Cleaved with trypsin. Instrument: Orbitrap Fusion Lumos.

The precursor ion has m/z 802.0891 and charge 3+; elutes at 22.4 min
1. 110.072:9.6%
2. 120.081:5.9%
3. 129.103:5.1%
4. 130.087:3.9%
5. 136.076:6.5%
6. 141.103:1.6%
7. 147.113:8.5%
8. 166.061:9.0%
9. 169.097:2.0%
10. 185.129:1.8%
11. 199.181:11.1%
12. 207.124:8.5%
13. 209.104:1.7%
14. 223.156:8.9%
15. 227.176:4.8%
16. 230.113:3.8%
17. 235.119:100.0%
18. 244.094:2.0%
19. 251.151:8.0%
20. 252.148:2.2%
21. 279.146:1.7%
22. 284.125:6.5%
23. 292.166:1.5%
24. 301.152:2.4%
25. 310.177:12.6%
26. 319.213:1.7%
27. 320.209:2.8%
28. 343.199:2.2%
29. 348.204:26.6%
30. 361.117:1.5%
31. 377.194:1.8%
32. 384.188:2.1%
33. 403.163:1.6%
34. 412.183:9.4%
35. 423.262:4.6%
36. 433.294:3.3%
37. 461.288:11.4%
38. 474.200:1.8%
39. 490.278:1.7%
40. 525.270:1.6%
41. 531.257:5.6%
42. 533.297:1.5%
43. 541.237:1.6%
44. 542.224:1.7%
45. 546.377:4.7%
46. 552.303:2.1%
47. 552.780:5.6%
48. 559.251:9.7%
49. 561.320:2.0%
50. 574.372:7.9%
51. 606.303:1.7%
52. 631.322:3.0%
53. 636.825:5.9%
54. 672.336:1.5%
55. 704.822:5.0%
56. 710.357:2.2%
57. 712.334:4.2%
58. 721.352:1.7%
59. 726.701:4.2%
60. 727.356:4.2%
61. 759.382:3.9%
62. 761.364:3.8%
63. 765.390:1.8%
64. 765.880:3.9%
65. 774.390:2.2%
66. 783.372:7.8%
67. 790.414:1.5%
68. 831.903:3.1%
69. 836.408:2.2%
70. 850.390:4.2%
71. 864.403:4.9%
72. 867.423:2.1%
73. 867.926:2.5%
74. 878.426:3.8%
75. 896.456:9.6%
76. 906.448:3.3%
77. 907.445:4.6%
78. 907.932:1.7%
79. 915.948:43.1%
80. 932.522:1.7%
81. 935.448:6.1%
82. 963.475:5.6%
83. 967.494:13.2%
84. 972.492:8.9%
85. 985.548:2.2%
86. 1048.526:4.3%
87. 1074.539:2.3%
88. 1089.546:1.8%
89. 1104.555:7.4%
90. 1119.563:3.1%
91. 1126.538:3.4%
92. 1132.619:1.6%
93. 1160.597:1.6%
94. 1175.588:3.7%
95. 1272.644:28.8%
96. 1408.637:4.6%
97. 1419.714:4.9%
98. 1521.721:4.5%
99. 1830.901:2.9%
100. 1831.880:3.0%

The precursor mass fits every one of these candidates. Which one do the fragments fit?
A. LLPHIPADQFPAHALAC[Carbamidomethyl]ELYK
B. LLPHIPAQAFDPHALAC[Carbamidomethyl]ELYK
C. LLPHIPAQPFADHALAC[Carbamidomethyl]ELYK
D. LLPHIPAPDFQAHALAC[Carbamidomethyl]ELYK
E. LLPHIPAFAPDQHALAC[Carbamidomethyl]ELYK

Pick A, LLPHIPADQFPAHALAC[Carbamidomethyl]ELYK.

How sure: 0.99
Assignments: y1 (147.113), y2 (310.177), y3 (423.262), y4 (552.303), y5 (712.334), y6 (783.372), y7 (896.456), y8 (967.494), y9 (1104.555), y9++ (552.780), y10 (1175.588), y11 (1272.644), y11++ (636.825), y12 (1419.714), y12++ (710.357), y13++ (774.390), y14++ (831.903), y15++ (867.423), y16 (1830.901), y16++ (915.948), y17++ (972.492), y19++ (1089.546), y19+++ (726.701), b2 (227.176), b4 (461.288), b5 (574.372), b9 (985.548), b10 (1132.619), y1-H2O (129.103), y1-NH3 (130.087), y2-H2O (292.166), y13-H2O++ (765.390), y13-NH3++ (765.880), a2 (199.181), a4 (433.294), a5 (546.377), int PA-CO (141.103), int PA (169.097), int AL (185.129), int PH-CO (207.124), int AH (209.104), int HI-CO (223.156), int PH (235.119), int DQ (244.094), int HI (251.151), int PAD (284.125), int LPH (348.204), int AC[Carbamidomethyl]E (361.117), int PAHA (377.194), int C[Carbamidomethyl]EL (403.163), int PADQ (412.183), int LAC[Carbamidomethyl]E (474.200), int PAHAL (490.278), int PADQF (559.251), int PAHALA (561.320), int PHIPAD (631.322), imm. H (110.072), imm. F (120.081), imm. Y (136.076), y15++ isotope (867.926)